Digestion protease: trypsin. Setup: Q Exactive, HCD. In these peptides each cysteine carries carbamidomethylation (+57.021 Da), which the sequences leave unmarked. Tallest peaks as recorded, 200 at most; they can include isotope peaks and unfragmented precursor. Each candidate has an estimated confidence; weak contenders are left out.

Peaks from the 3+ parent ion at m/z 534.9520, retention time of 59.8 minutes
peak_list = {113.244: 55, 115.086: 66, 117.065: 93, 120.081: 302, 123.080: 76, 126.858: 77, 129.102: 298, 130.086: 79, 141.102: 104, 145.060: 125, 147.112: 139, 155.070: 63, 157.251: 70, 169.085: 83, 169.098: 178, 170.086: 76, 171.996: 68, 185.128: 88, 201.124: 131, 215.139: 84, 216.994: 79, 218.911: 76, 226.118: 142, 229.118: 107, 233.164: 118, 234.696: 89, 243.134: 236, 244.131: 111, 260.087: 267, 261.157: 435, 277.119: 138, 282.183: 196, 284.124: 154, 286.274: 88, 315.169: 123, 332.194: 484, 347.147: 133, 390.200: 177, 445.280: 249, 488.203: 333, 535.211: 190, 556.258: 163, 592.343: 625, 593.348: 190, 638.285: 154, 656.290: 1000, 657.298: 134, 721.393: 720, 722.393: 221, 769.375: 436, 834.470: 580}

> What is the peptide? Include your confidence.
SGDLDPAILEFIANK, firm, 99%

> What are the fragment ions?
656.290 = b7 | 721.393 = y6 | 592.343 = y5 | 834.470 = y7 | 332.194 = y3 | 769.375 = b8 | 261.157 = y2 | 488.203 = b5 | 120.081 = F immonium | 129.102 = y1-H2O | 260.087 = b3 | 445.280 = y4 | 243.134 = int(LE) | 722.393 = y6 isotope | 282.183 = int(PAI) | 593.348 = y5 isotope | 169.098 = int(PA) | 390.200 = int(LEF) | 284.124 = int(DPA) | 638.285 = b7-H2O | 147.112 = y1 | 277.119 = int(EF) | 657.298 = b7 isotope | 201.124 = int(DL-CO) | 145.060 = b2 | 315.169 = y3-NH3 | 244.131 = y2-NH3 | 229.118 = int(DL) | 141.102 = int(PA-CO) | 117.065 = a2 | 185.128 = int(AI) | 215.139 = int(LE-CO) | 130.086 = y1-NH3

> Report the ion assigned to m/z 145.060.
m/z 145.060, ion b2, the first 2 residues (SG), charge 1+.